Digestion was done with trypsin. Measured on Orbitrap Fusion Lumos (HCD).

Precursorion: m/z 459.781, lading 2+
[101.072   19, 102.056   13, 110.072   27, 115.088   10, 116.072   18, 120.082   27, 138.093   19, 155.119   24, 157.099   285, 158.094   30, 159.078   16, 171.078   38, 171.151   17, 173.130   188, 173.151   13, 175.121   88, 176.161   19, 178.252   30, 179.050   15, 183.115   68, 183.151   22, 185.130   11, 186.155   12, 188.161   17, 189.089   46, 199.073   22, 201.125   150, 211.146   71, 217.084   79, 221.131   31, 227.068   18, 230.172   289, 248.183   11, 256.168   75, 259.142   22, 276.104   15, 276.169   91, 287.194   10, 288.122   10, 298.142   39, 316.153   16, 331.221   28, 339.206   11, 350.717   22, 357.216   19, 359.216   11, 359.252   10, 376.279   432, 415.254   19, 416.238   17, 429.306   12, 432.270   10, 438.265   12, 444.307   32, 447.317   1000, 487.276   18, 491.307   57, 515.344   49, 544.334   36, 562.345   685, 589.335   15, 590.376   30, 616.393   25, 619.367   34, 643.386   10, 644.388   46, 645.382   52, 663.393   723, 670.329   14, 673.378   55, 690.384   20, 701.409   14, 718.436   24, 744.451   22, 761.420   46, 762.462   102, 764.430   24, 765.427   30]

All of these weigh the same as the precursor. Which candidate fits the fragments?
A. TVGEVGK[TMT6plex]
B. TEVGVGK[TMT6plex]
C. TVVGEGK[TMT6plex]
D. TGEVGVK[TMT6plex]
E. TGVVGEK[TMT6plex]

Selected: C, TVVGEGK[TMT6plex].

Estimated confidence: 0.90
Marked peaks:
  102.056 imm(E)
  173.130 a_2
  183.115 b_2-H2O
  201.125 b_2
  230.172 whole tag
  256.168 internal-VVG
  339.206 b_4-H2O
  350.717 y_5-H2O 2+
  357.216 b_4
  359.252 y_1-NH3
  376.279 y_1
  544.334 y_3-H2O
  562.345 y_3
  619.367 y_4
  701.409 y_5-NH3
  718.436 y_5